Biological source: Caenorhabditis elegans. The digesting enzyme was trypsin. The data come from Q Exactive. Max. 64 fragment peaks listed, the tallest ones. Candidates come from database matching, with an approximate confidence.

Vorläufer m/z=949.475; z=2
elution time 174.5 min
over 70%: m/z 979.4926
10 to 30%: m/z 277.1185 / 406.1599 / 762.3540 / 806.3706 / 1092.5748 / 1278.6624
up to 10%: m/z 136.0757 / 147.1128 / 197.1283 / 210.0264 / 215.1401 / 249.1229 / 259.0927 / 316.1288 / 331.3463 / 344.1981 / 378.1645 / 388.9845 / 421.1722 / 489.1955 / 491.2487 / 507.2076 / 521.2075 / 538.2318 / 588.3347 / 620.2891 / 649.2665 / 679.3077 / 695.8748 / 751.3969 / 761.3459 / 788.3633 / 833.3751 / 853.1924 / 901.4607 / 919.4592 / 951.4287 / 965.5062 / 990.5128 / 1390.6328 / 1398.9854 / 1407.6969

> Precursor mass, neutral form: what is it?
It comes to 1896.935 Da, via (m/z − 1.00728) × 2.

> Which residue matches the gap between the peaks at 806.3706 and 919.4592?
The observed gap, 113.0886, agrees with the residue mass of leucine or isoleucine (L/I), 113.0841.

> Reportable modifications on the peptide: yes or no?
None.

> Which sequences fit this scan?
{"LTFEEWLPMYEQLAK": 0.99}

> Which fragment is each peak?
147.1128 y1 +K, 588.3347 y5, 751.3969 y6 +Y, 979.4926 y8 +PM, 1092.5748 y9 +L, 1278.6624 y10 +W, 1407.6969 y11 +E, 215.1401 b2 +LT, 491.2487 b4 +FE, 620.2891 b5 +E, 806.3706 b6 +W, 919.4592 b7 +L, 197.1283 b2-H2O, 344.1981 b3-H2O, 788.3633 b6-H2O, 249.1229 int TF, 259.0927 int EE, 277.1185 int FE, 316.1288 int EW, 378.1645 int TFE, 406.1599 int FEE, 421.1722 int YEQ, 507.2076 int TFEE, 521.2075 int PMYE, 649.2665 int PMYEQ, 762.3540 int PMYEQL, 136.0757 Imm-Y

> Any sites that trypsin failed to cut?
No missed sites.

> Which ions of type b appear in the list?
b2, b4, b5, b6 and b7.